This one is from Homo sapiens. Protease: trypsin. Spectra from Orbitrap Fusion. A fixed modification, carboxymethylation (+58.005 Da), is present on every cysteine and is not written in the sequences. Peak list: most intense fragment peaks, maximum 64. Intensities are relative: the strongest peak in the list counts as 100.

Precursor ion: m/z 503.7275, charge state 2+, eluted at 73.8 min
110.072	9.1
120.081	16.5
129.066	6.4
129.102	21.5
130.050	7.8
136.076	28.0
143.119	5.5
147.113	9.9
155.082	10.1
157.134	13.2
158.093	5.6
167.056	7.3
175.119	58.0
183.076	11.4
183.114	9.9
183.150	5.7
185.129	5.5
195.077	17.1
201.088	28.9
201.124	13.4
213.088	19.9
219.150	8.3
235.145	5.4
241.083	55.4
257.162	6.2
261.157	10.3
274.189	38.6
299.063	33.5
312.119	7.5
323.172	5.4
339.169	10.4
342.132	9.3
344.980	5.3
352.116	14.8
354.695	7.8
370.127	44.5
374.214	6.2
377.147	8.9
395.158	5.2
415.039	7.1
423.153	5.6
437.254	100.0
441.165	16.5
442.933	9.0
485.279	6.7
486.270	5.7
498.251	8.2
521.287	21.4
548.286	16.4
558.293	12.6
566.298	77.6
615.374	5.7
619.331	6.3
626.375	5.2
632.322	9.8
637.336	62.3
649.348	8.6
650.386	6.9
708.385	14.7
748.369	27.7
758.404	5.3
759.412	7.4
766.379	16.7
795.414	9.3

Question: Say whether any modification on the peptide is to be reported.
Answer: Yes, list cyclisation to pyroglutamate on the N-terminus.

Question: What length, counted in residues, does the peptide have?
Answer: The peptide has 8 residues.

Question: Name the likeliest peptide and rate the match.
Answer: (-17.03)-QEEAEYVR 99%

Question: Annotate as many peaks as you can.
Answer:
136.076  imm(Y)
158.093  y1-NH3+
175.119  y1+
183.076  internal-EA-H2O
201.088  internal-EA
213.088  a2+
241.083  b2+
257.162  y2-NH3+
274.189  y2+
342.132  a3+
352.116  b3-H2O+
370.127  b3+
423.153  b4-H2O+
437.254  y3+
441.165  b4+
548.286  y4-H2O+
566.298  y4+
637.336  y5+
748.369  y6-H2O+
766.379  y6+